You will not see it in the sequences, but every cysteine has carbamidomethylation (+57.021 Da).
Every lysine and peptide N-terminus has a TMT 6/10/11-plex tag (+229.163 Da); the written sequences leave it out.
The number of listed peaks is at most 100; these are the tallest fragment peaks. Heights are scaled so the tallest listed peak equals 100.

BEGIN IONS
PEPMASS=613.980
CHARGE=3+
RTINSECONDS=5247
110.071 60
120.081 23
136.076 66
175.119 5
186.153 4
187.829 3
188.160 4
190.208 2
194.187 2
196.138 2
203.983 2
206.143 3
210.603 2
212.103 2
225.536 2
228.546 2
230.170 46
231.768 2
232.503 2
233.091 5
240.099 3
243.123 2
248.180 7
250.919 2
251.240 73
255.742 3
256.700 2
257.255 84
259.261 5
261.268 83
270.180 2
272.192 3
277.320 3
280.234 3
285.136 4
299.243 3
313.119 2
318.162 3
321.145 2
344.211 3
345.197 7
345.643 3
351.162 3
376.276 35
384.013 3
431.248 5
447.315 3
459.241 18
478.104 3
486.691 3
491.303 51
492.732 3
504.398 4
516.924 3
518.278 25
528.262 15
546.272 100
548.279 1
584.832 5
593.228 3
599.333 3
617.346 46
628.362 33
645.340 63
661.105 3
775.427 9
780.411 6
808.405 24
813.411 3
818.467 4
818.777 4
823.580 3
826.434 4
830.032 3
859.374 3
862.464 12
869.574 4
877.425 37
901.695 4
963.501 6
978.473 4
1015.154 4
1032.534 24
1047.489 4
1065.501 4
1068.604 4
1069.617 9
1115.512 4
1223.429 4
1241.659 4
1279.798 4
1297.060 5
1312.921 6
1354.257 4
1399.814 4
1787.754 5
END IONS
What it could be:
- DNSVYS[-18.0106]TSFHDK [fairly high]
Mods: dehydration on S6
Elemental formula: C76[13C]8H124N18[15N]2O26
Calculated mass: 1838.9205 Da
Explained intensity: 61%
Measured neutral mass: 1838.918 Da
Order not shown by the fragments: none
Explained peaks:
  110.07 Imm-H
  120.08 Imm-F
  136.08 Imm-Y
  230.17 tag ion
  233.09 int. YS[-18.0106]
  285.14 int. FH
  345.20 b1
  376.28 y1
  431.25 a2
  459.24 b2
  491.30 y2
  518.28 a3
  528.26 b3-H2O
  546.27 b3
  617.35 a4
  628.36 y3
  645.34 b4
  775.43 y4
  780.41 a5
  808.41 b5
  862.46 y5
  877.43 b6
  963.50 y6
  978.47 b7
  1032.53 y7
  1047.49 b8-H2O
  1065.50 b8

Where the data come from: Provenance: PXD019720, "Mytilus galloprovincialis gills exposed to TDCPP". Sample species: Mytilus galloprovincialis. Conditions of this sample: run type: fraction series; material: gills; mixed conditions: control, solvent control (acetone) and TDCPP 10 µg/L at 7 and 28 days; extract: high pH reversed-phase peptide fraction; fraction: fraction 7. Digestion protease: trypsin. The measurements were made on LTQ Orbitrap Elite.